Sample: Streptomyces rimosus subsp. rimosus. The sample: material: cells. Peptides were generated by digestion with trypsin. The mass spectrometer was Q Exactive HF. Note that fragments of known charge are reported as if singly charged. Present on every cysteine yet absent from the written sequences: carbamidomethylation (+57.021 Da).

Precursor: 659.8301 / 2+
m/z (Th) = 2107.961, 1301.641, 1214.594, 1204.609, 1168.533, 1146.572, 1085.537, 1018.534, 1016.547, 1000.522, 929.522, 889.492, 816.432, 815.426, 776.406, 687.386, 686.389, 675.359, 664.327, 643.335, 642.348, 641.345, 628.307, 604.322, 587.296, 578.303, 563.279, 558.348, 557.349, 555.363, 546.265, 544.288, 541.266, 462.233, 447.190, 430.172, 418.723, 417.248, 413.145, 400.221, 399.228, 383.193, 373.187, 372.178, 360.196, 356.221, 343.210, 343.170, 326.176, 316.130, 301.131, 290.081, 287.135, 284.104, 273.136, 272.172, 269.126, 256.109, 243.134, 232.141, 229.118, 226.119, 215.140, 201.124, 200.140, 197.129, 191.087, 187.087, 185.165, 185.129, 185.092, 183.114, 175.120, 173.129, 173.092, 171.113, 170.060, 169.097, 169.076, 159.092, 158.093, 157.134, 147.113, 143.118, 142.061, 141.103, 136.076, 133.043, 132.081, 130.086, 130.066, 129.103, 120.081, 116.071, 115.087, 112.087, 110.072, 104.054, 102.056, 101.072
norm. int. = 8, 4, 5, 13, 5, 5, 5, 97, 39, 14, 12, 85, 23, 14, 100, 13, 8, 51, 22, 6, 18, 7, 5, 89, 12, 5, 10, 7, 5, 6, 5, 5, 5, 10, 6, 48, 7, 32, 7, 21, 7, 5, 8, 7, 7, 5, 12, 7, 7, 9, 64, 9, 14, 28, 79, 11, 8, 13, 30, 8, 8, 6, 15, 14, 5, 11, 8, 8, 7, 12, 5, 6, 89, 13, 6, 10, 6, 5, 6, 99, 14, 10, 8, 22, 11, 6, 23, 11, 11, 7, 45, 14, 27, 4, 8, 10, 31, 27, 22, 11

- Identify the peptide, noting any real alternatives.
  NWELTAPFQGR (confident)

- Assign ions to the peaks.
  {"imm Q": 101.072, "imm E": 102.056, "imm R-NH3": 112.087, "imm F": 120.081, "internal-AP-CO": 141.103, "y1-NH3": 158.093, "imm W": 159.092, "internal-AP": 169.097, "internal-TA": 173.092, "y1": 175.120, "internal-LT-H2O": 197.129, "internal-LT": 215.140, "y2": 232.141, "internal-EL": 243.134, "a2": 273.136, "b2-NH3": 284.104, "b2": 301.131, "internal-WE": 316.130, "y3-NH3": 343.170, "y3": 360.196, "internal-PFQ": 373.187, "b3-NH3": 413.145, "b3": 430.172, "y5-NH3": 587.296, "y5": 604.322, "y6": 675.359, "y7": 776.406, "y8": 889.492, "y9-H2O": 1000.522, "y9": 1018.534, "y10": 1204.609}

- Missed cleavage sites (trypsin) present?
  Zero missed sites.